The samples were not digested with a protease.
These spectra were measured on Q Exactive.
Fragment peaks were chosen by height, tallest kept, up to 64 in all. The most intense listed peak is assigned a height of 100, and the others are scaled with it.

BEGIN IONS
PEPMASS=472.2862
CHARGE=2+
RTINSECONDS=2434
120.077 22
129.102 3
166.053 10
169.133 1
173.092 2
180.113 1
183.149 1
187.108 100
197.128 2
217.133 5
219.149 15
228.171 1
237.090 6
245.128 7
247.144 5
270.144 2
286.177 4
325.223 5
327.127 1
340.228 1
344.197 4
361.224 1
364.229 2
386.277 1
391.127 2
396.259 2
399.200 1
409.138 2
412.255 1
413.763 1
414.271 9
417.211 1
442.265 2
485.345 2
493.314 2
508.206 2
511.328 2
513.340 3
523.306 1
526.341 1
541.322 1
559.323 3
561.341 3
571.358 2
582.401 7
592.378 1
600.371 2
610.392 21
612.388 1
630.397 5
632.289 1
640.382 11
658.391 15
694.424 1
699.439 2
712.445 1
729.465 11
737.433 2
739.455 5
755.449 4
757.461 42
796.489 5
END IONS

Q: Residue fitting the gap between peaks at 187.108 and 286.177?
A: The distance between the peaks is 99.069, which fits the residue mass of valine (V), 99.068.

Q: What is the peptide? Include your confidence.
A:
- FPVKSVVPA | 99%

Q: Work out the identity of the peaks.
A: y2 187.108; y3 286.177; y6 600.371; y7 699.439; y8 796.489; b2 245.128; b3 344.197; b5 559.323; b6 658.391; b7 757.461; b6-H2O 640.382; b7-H2O 739.455; a2 217.133; a6 630.397; a7 729.465; internal-PV-CO 169.133; internal-PV 197.128; internal-VK 228.171; internal-PVK 325.223; internal-PVKS 412.255; internal-VKSV 414.271; internal-PVKSVV 610.392

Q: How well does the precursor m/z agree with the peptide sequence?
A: The calculated m/z is 472.2842, so the error is +4.2 ppm.